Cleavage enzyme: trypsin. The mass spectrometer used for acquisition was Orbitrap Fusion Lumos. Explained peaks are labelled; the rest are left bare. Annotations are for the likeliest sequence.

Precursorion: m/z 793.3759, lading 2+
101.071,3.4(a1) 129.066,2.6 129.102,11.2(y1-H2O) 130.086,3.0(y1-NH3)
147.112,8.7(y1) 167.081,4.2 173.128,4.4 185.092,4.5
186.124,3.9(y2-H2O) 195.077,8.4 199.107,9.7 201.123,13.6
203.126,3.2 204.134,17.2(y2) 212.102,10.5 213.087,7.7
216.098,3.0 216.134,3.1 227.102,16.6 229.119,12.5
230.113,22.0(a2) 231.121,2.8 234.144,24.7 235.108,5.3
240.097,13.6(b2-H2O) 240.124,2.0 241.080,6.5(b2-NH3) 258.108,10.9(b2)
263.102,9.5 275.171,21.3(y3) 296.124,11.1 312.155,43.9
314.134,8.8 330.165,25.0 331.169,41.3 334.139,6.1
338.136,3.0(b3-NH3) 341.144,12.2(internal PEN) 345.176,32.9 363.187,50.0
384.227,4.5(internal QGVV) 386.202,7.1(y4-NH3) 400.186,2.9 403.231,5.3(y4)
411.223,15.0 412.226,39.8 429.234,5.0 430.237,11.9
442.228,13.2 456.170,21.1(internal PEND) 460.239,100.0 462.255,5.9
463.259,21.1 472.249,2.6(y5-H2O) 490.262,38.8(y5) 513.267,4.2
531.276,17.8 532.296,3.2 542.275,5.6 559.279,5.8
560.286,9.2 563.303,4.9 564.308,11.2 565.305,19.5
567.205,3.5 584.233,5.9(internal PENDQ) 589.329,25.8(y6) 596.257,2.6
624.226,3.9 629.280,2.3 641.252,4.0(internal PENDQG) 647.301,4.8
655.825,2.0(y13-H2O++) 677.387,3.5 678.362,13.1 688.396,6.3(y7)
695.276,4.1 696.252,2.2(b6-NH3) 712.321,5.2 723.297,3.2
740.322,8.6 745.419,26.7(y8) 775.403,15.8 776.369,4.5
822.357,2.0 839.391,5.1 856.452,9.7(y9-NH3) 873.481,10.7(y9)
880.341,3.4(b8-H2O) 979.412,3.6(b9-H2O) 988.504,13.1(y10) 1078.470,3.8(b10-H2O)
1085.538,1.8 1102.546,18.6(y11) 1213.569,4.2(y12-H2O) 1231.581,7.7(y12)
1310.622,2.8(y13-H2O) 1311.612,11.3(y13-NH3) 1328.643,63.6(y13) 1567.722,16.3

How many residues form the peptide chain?
15 residues long.

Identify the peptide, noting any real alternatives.
QEPENDQGVVSQAGK, 99%

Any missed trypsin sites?
No missed sites.

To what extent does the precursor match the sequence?
Compared with the calculated m/z (793.3763), the error amounts to -0.5 ppm.

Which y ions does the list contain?
y1, y2, y3, y4, y5, y6, y7, y8, y9, y10, y11, y12 and y13.

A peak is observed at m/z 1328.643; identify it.
At m/z 1328.643 the ion is y13, which denotes the last 13 residues (PENDQGVVSQAGK), charge 1+.